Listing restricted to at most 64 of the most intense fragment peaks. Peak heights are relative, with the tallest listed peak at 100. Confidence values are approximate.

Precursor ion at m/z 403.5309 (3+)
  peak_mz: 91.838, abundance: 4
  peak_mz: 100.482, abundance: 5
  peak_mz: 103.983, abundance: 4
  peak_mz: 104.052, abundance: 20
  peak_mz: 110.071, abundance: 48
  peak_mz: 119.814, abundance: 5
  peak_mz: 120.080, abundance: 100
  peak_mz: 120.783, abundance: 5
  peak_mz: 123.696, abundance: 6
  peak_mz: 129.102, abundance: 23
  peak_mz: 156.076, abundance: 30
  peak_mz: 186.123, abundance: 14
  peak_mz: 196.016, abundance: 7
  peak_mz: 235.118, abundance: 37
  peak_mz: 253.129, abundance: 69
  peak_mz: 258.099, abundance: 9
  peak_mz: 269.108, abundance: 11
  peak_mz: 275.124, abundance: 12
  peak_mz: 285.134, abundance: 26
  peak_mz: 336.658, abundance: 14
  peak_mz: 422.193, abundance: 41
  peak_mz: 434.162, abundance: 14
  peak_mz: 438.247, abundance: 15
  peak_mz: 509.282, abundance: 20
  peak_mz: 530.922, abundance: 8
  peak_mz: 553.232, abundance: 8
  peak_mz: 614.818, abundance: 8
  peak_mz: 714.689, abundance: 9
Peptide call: FHHMFAGKPH
Probability: 99%
Molecular formula: C57H77N17O11S | Mass error: -0.0 ppm | Explained intensity: 79% | Cleavages seen: 7 of 9 | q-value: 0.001 | Precursor neutral mass: 1207.571 Da | Specificity: one end was not made by the enzyme
Fragment ions:
  peak_mz: 91.838, abundance: 4, ann: ?
  peak_mz: 100.482, abundance: 5, ann: ?
  peak_mz: 103.983, abundance: 4, ann: ?
  peak_mz: 104.052, abundance: 20, ann: Imm-M
  peak_mz: 110.071, abundance: 48, ann: Imm-H
  peak_mz: 119.814, abundance: 5, ann: ?
  peak_mz: 120.080, abundance: 100, ann: Imm-F
  peak_mz: 120.783, abundance: 5, ann: ?
  peak_mz: 123.696, abundance: 6, ann: ?
  peak_mz: 129.102, abundance: 23, ann: ?
  peak_mz: 156.076, abundance: 30, ann: y1
  peak_mz: 186.123, abundance: 14, ann: int. GK
  peak_mz: 196.016, abundance: 7, ann: ?
  peak_mz: 235.118, abundance: 37, ann: y2-H2O
  peak_mz: 253.129, abundance: 69, ann: y2
  peak_mz: 258.099, abundance: 9, ann: ?
  peak_mz: 269.108, abundance: 11, ann: int. HM
  peak_mz: 275.124, abundance: 12, ann: int. HH
  peak_mz: 285.134, abundance: 26, ann: b2
  peak_mz: 336.658, abundance: 14, ann: ?
  peak_mz: 422.193, abundance: 41, ann: b3
  peak_mz: 434.162, abundance: 14, ann: ?
  peak_mz: 438.247, abundance: 15, ann: y4
  peak_mz: 509.282, abundance: 20, ann: y5
  peak_mz: 530.922, abundance: 8, ann: ?
  peak_mz: 553.232, abundance: 8, ann: b4
  peak_mz: 614.818, abundance: 8, ann: ?
  peak_mz: 714.689, abundance: 9, ann: ?

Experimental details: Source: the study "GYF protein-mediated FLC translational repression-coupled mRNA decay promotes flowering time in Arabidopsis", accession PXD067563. The specimen is from Arabidopsis thaliana. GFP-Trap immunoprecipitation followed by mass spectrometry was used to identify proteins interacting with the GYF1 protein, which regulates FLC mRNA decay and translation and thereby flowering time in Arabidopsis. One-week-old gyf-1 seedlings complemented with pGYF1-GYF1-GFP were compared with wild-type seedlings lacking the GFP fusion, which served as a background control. The protease here was trypsin. Which instrument and fragmentation? Orbitrap Eclipse and HCD.